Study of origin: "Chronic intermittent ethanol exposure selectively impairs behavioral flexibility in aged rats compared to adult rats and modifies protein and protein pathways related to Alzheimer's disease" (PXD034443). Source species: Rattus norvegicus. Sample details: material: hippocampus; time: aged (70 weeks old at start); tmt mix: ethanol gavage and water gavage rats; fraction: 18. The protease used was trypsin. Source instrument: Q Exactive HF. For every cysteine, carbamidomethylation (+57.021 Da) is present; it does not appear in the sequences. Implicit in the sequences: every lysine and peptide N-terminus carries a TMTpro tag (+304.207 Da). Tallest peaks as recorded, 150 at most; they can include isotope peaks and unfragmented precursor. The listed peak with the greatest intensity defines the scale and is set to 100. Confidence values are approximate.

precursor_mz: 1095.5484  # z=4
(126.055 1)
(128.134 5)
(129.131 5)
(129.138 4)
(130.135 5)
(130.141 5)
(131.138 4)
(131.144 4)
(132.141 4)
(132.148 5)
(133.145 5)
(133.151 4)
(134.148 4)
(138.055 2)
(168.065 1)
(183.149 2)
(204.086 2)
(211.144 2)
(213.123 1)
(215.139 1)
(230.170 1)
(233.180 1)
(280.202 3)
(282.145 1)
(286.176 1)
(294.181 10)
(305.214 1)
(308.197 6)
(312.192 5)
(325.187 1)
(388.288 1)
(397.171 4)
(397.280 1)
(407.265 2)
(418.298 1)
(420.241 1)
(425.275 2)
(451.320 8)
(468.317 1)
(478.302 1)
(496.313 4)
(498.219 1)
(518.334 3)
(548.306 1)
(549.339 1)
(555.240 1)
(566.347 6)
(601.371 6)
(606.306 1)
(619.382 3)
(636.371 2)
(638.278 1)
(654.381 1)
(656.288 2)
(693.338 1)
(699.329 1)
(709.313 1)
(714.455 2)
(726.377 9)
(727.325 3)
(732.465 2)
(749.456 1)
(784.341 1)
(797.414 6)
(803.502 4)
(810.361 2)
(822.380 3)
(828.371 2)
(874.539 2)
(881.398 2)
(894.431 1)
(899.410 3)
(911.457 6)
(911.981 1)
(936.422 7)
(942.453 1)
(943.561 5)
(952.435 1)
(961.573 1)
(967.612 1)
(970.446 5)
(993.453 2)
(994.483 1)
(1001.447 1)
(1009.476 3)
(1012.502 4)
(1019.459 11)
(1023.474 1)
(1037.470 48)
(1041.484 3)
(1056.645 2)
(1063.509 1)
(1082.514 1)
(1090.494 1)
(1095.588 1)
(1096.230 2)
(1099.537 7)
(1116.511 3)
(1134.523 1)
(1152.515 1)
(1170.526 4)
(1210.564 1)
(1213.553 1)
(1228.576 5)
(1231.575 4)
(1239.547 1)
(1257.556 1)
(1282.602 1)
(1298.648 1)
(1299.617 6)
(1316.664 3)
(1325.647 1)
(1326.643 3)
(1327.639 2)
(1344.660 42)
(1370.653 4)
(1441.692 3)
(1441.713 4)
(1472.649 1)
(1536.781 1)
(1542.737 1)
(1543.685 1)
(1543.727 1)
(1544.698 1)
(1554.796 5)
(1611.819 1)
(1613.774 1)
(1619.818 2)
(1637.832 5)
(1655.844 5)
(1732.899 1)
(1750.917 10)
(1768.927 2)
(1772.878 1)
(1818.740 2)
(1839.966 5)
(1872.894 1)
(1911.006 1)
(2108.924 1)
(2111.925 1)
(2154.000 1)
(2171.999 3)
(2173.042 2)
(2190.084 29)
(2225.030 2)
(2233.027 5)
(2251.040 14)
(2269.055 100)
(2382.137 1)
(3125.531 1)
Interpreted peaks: y1 (451.32), y2 (566.35), y3 (726.38), y4 (797.41), y5 (911.46), y6 (1012.50), y7 (1099.54), y8 (1228.58), y9 (1299.62), y10 (1370.65), y11 (1441.69), y12 (1542.74), y13 (1613.77), y16 (1872.89), y19 (2172.00), y20 (2269.06), y21 (2382.14), b1 (420.24), b3 (606.31), b4 (693.34), b5 (822.38), b6 (936.42), b7 (1037.47), b8 (1134.52), b9 (1231.58), b10 (1344.66), b11 (1441.71), b12 (1554.80), b13 (1655.84), b14 (1768.93), b15 (1839.97), b16 (1911.01), y5-NH3 (894.43), y7-NH3 (1082.51), y8-H2O (1210.56), y19-H2O (2154.00), y20-H2O (2251.04), b7-H2O (1019.46), b8-H2O (1116.51), b10-H2O (1326.64), b12-H2O (1536.78), b13-H2O (1637.83), b14-H2O (1750.92), a7 (1009.48), a10 (1316.66), prec^2 (2190.08), internal PL-CO (183.15), internal PL (211.14), internal LT (215.14), internal PPS (282.15), internal TLA (286.18), internal PLT-H2O (294.18), internal PPL (308.20), internal PLT (312.19), internal PPSD (397.17), internal LPLT (425.28), internal PLTLA (496.31), internal PPSDT (498.22), internal PPLPL (518.33), internal PPSDTG (555.24), internal PPLPLT (619.38), cleaved tag (305.21), reporter ion (128.13), reporter ion (129.13), reporter ion (129.14), reporter ion (130.14), reporter ion (130.14), reporter ion (131.14), reporter ion (131.14), reporter ion (132.14), reporter ion (132.15), reporter ion (133.15), reporter ion (133.15), reporter ion (134.15), b10-H2O M+1 (1327.64)
Call: DGESENTPPLPLTLAASIPPSDTGTATAAAESTNACDK (secure, 99%)
Bonds covered: 32 of 37
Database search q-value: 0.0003
From protein: MAP7 domain-containing protein 2 (Map7d2, D4A4L4)